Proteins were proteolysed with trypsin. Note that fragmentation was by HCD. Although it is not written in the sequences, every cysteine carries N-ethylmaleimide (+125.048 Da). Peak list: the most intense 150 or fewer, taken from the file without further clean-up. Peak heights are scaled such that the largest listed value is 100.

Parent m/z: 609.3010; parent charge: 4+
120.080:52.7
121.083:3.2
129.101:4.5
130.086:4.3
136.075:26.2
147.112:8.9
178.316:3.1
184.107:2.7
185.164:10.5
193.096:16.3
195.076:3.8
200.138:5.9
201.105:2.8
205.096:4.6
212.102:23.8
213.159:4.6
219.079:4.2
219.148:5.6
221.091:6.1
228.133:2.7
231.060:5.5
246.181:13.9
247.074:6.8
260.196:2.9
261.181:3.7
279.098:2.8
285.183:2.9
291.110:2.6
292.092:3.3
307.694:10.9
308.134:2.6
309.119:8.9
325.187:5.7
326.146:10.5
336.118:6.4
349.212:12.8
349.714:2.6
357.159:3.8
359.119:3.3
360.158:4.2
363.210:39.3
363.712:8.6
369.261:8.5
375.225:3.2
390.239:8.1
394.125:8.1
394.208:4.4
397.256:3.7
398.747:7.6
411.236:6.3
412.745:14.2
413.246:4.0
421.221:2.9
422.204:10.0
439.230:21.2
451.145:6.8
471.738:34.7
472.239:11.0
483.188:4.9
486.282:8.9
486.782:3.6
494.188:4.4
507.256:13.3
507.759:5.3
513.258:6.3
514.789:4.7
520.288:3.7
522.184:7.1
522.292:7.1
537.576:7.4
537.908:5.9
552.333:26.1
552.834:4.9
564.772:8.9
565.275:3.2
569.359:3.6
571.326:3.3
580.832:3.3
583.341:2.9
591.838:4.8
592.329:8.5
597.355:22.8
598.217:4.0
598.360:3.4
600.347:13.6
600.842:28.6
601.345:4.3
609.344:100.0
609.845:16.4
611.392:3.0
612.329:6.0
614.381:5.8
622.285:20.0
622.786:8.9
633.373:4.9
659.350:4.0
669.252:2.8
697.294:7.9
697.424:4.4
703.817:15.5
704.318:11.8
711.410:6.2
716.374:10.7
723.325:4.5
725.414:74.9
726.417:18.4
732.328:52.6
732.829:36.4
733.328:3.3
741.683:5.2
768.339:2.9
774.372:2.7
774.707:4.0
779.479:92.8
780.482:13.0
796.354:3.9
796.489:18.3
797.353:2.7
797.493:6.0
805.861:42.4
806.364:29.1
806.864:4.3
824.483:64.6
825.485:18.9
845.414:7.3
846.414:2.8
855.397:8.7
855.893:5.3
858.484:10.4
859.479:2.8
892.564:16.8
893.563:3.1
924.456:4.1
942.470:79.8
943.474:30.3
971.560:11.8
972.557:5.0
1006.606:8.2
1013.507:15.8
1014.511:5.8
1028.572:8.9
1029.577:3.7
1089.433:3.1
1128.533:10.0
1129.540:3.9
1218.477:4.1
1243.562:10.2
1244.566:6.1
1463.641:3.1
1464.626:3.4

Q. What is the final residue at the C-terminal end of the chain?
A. Lysine (K)

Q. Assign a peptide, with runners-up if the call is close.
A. LVRPMQVFGYDDAPEGHFEVK
Est. probability: 99%

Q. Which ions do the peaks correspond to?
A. 120.080 (F immonium), 121.083 (F immonium 13C), 129.101 (y1-H2O), 130.086 (y1-NH3), 136.075 (Y immonium), 147.112 (y1), 185.164 (a2), 193.096 (internal-GY-CO), 200.138 (internal-QV-CO), 205.096 (internal-FG), 213.159 (b2), 221.091 (internal-GY), 228.133 (internal-QV), 231.060 (internal-DD), 246.181 (y2), 279.098 (internal-YD), 336.118 (internal-GYD), 357.159 (internal-PMQ), 363.210 (b6²⁺), 363.712 (b6²⁺ 13C), 369.261 (b3), 375.225 (y3), 394.125 (internal-YDD), 412.745 (b7²⁺), 413.246 (b7²⁺ 13C), 451.145 (internal-GYDD), 471.738 (y8²⁺), 472.239 (y8²⁺ 13C), 483.188 (internal-FGYD), 486.282 (b8²⁺), 486.782 (b8²⁺ 13C), 507.256 (y9²⁺), 507.759 (y9²⁺ 13C), 513.258 (internal-RPMQ), 514.789 (b9²⁺), 522.292 (y4), 537.576 (y14³⁺), 537.908 (y14³⁺ 13C), 564.772 (y10²⁺), 565.275 (y10²⁺ 13C), 569.359 (a5), 597.355 (b5), 598.360 (b5 13C), 622.285 (y11²⁺), 622.786 (y11²⁺ 13C), 659.350 (y5), 697.294 (internal-PEGHFE), 697.424 (a6), 703.817 (y12²⁺), 704.318 (y12²⁺ 13C), 716.374 (y6), 723.325 (y13-H2O²⁺), 725.414 (b6), 726.417 (b6 13C), 732.328 (y13²⁺), 732.829 (y13²⁺ 13C), 733.328 (y13²⁺ 13C2), 774.372 (y20³⁺), 774.707 (y20³⁺ 13C), 796.489 (a7), 797.493 (a7 13C), 805.861 (y14²⁺), 806.364 (y14²⁺ 13C), 806.864 (y14²⁺ 13C2), 824.483 (b7), 825.485 (b7 13C), 845.414 (y7), 846.414 (y7 13C), 855.397 (y15²⁺), 855.893 (y15²⁺ 13C), 924.456 (y8-H2O), 942.470 (y8), 943.474 (y8 13C), 1013.507 (y9), 1014.511 (y9 13C), 1028.572 (b9), 1029.577 (b9 13C), 1128.533 (y10), 1129.540 (y10 13C), 1243.562 (y11), 1244.566 (y11 13C), 1463.641 (y13)

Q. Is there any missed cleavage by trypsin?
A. No missed cleavages.

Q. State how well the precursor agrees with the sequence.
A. With a calculated m/z of 609.3020, the error comes to -1.6 ppm.